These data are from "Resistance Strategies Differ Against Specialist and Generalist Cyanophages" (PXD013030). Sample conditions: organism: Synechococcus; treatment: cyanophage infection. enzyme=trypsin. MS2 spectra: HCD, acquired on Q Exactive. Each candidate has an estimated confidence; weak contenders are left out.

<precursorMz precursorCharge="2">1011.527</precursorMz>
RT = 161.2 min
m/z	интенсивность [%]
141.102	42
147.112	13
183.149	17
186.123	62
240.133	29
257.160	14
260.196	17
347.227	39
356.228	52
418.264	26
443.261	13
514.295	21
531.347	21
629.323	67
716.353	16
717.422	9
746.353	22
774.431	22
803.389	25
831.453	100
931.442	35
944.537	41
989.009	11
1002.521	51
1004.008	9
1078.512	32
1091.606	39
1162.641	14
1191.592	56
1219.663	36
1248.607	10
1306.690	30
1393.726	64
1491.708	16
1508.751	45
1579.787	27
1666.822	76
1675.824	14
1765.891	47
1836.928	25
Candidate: (cam)-KAVSADSSGAFIGGGELASLK - 0.85 / another sequence or form - 0.15
Mods: carbamidomethylation on the N-terminus; Bond coverage: 18 of 20; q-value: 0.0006; Precursor neutral mass: 2021.039 Da; Stretches of unproven order: G14-E16
Ions assigned:
147.11  y1
260.20  y2
347.23  y3
418.26  y4
531.35  y5
774.43  y8
831.45  y9
944.54  y10
1091.61  y11
1162.64  y12
1219.66  y13
1306.69  y14
1393.73  y15
1508.75  y16
1579.79  y17
1666.82  y18
1765.89  y19
1836.93  y20
186.12  b1
257.16  b2
356.23  b3
443.26  b4
514.30  b5
629.32  b6
716.35  b7
803.39  b8
931.44  b10
1078.51  b11
1191.59  b12
1248.61  b13
1491.71  b16
746.35  b16 2+
1675.82  b18
240.13  b2-NH3
1002.52  parent-H2O 2+